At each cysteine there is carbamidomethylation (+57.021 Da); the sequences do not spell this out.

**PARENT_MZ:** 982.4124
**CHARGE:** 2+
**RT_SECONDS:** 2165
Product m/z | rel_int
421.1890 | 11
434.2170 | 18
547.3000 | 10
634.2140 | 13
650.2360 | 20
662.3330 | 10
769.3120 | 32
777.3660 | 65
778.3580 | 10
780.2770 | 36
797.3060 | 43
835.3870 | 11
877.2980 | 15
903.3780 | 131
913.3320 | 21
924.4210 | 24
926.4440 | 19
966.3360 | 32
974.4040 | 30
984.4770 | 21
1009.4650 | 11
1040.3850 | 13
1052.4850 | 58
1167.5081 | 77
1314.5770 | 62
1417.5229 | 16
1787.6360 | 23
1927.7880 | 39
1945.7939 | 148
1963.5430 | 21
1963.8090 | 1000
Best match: SAFNDDFDAGFDDLTDAK
Confidence: 0.99
Mods: none | Theoretical neutral mass: 1962.8119 Da | Mass error: -0.9 ppm | Explained intensity: 81% | Cleavages seen: 9 of 17 | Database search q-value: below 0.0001 | Precursor neutral mass: 1962.810 Da
Labelled peaks:
434.2170 y4
547.3000 y5
662.3330 y6
777.3660 y7
924.4210 y8
1052.4850 y10
1167.5081 y11
1314.5770 y12
903.3780 y16^2+
650.2360 b6
797.3060 b7
1040.3850 b10
1417.5229 b13
780.2770 b7-NH3
966.3360 b9-NH3
769.3120 a7
1963.8090 precursor

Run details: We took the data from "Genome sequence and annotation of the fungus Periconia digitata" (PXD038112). Origin (species): Periconia digitata. Digestion of the proteins employed trypsin. Data were collected on timsTOF Pro.